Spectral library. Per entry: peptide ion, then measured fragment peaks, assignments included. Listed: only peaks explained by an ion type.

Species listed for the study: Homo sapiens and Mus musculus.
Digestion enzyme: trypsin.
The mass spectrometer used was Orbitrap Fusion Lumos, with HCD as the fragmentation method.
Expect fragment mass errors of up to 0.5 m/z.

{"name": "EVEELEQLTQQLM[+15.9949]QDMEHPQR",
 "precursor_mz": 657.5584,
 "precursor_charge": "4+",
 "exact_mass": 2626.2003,
 "mzs": [175.2, 201.2, 400.3, 537.2, 594.3, 651.1, 779.1, 797.4, 829.7, 858.5, 1135.6],
 "intensities": [598, 634, 952, 479, 303, 794, 314, 474, 444, 999, 614],
 "label": ["y1", "a2", "y3", "y4", "y9(2+)", "y10(2+)", "y12(2+)", "y6", "y13(2+)", "b14(2+)", "y18(2+)"]}
How sure: highly likely, 85%
Other contenders: EVEELEQLTQQLMQDM[+15.9949]EHPQR (less likely, 10%)

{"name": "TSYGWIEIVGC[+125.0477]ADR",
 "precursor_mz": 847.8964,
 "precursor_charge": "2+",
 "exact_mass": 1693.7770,
 "mzs": [136.1, 159.1, 171.1, 175.1, 409.2, 567.2, 577.2, 589.2, 595.4, 646.2, 647.2, 745.4, 746.4, 858.4, 859.4, 950.6, 969.5, 987.5, 988.4, 1100.6, 1101.5, 1286.7, 1343.7, 1344.7],
 "intensities": [475, 310, 133, 330, 108, 125, 131, 128, 135, 572, 157, 423, 116, 380, 128, 147, 110, 999, 371, 888, 371, 237, 391, 261],
 "label": ["immonium Y", "immonium W", "b2-18", "y1", "b4", "a5", "b5-18", "y4", "b5", "y5", "y5 M+1", "y6", "y6 M+1", "y7", "y7 M+1", "b8", "y8-18", "y8", "y8 M+1", "y9", "y9 M+1", "y10", "y11", "y11 M+1"]}
How sure: almost certain, 99%

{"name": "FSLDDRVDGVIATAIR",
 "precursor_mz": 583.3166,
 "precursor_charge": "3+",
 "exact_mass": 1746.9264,
 "mzs": [157.1, 175.1, 207.1, 235.2, 359.3, 460.3, 531.3, 532.3, 627.4, 643.4, 644.4, 645.3, 701.0, 734.2, 757.7, 801.1, 915.6, 1005.5, 1006.5, 1076.6, 1086.5, 1104.6, 1105.5],
 "intensities": [44, 95, 233, 126, 50, 279, 332, 47, 43, 303, 324, 89, 242, 143, 711, 999, 50, 117, 88, 103, 43, 243, 98],
 "label": ["y1-18", "y1", "a2", "b2", "y3", "y4", "y5", "y5 M+1", "y6-17", "y12(2+)", "y6", "y6 M+1", "y13(2+)", "b6", "y14(2+)", "y15(2+)", "y9", "b9", "b9 M+1", "a10", "b10-18", "b10", "b10 M+1"]}
How sure: almost certain, 99%